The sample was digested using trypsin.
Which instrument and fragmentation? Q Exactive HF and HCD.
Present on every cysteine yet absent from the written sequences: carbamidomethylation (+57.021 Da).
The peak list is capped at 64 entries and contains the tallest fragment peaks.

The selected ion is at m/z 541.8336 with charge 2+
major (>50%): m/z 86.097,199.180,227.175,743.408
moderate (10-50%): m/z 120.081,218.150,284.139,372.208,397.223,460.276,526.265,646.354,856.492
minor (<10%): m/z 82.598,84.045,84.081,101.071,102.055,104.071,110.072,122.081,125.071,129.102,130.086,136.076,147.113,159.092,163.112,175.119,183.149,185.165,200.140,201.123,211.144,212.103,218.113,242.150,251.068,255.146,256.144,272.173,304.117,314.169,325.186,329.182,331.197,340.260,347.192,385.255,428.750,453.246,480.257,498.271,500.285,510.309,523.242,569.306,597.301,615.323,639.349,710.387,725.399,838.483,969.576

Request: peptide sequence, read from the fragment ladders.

The precursor's neutral mass is 1081.653 Da, given m/z 541.8336 and charge 2+.

Series: y; read from: C-terminus; start: water plus a proton (19.018):
y1 147.113: +128.095 = K
y2 218.150: +71.037 = A
y3 347.192: +129.042 = E
y4 460.276: +113.084 = L/I
y5 646.354: +186.078 = W
y6 743.408: +97.054 = P
y7 856.492: +113.084 = L/I
y8 969.576: +113.084 = L/I
Subtract the last y ion from the whole peptide (MH+): 113.08 = L/I

b series, N-terminal residue first, counted from a proton (1.007):
b2 227.175: +226.168 = possibly L/I + L/I
b3 340.260: +113.085 = L/I

The peptide matched here is LLLPWLEAK; its mass is calculated as 1081.654 Da. These steps cannot tell L from I.

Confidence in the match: near certain, 99%
Peaks accounted for:
147.113	y1 +K
218.150	y2 +A
347.192	y3 +E
460.276	y4 +L
646.354	y5 +W
743.408	y6 +P
372.208	y6++
856.492	y7 +L
428.750	y7++
969.576	y8 +L
227.175	b2 +LL
340.260	b3 +L
129.102	y1-H2O
130.086	y1-NH3
200.140	y2-H2O
201.123	y2-NH3
329.182	y3-H2O
725.399	y6-H2O
838.483	y7-H2O
199.180	a2
183.149	internal LP-CO
211.144	internal LP
256.144	internal PW-CO
284.139	internal PW
314.169	internal LEA
397.223	internal LPW
510.309	internal LLPW
526.265	internal PWLE
597.301	internal PWLEA
84.045	immonium E-H2O
84.081	immonium K-NH3
86.097	immonium L/I
102.055	immonium E
159.092	immonium W